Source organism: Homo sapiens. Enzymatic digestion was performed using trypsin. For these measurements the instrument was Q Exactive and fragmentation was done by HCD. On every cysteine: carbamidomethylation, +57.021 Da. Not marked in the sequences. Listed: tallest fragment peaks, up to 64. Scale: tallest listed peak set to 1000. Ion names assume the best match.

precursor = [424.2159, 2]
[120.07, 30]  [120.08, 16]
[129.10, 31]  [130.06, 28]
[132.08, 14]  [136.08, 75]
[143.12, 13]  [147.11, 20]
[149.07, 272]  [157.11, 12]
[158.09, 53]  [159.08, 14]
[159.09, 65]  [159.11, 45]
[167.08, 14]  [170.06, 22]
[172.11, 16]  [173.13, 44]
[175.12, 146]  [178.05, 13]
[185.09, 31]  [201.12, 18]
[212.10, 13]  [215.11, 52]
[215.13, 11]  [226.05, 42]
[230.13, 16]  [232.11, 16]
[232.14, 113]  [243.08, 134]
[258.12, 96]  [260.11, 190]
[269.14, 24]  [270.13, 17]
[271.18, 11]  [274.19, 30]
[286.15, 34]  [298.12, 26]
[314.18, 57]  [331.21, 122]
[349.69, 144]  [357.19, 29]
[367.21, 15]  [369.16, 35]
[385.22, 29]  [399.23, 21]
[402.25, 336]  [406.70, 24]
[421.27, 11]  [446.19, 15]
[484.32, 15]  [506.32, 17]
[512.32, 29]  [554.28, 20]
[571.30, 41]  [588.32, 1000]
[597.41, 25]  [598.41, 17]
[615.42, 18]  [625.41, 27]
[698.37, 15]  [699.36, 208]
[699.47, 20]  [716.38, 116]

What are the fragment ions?
mz,ion
157.11,y_1-H2O
158.09,y_1-NH3
159.09,immonium W
175.12,y_1
215.11,y_2-NH3
230.13,int(WA-CO)
232.11,a_2
232.14,y_2
243.08,b_2-NH3
258.12,int(WA)
260.11,b_2
286.15,y_5-NH3²⁺
314.18,y_3-NH3
331.21,y_3
357.19,int(WAV)
385.22,y_4-NH3
402.25,y_4
446.19,b_3
571.30,y_5-NH3
588.32,y_5
699.36,y_6-NH3
716.38,y_6

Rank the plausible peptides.
MQWAVGR 0.99

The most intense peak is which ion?
m/z 588.32 = y_5; the last 5 residues (WAVGR), charge 1+.

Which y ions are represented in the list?
y1, y2, y3, y4, y5 and y6.

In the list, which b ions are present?
b2 and b3.